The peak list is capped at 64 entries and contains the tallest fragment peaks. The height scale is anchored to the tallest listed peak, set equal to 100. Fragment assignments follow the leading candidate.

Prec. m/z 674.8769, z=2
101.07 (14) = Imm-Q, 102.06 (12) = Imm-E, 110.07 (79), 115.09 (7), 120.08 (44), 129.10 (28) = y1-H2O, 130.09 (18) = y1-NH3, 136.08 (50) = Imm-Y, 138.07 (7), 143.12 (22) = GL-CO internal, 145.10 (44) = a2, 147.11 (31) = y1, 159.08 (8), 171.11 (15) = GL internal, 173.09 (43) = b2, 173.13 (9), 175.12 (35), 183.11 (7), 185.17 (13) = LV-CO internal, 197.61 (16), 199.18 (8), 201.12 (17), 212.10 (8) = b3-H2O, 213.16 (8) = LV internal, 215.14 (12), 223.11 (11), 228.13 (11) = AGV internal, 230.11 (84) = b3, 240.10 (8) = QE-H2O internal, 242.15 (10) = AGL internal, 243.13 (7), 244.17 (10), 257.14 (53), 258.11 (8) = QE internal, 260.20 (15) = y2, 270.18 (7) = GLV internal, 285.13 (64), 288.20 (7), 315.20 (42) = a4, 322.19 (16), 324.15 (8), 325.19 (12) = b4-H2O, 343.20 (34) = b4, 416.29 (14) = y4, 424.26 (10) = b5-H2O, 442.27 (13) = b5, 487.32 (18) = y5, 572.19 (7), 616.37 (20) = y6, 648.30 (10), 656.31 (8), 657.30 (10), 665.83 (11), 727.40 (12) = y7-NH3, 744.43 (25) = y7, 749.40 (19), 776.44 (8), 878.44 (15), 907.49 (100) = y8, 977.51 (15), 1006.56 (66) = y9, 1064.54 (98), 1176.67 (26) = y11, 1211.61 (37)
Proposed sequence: TAGLVYQEAGVLK, 99%
Chemical formula: C61H101N15O19
Precursor error: -0.4 ppm
Share of listed intensity explained: 56%
Bond coverage: 10 of 12
Protein match: Bactericidal permeability-increasing protein (BPI, P17213)
Measured neutral mass: 1347.739 Da
Order not fixed by the main ion series: T1-A2, G10-V11

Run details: Origin (species): Homo sapiens. Recorded for this sample: material: saliva; clinical group: healthy; fraction: 2. Peptide fragmentation: HCD.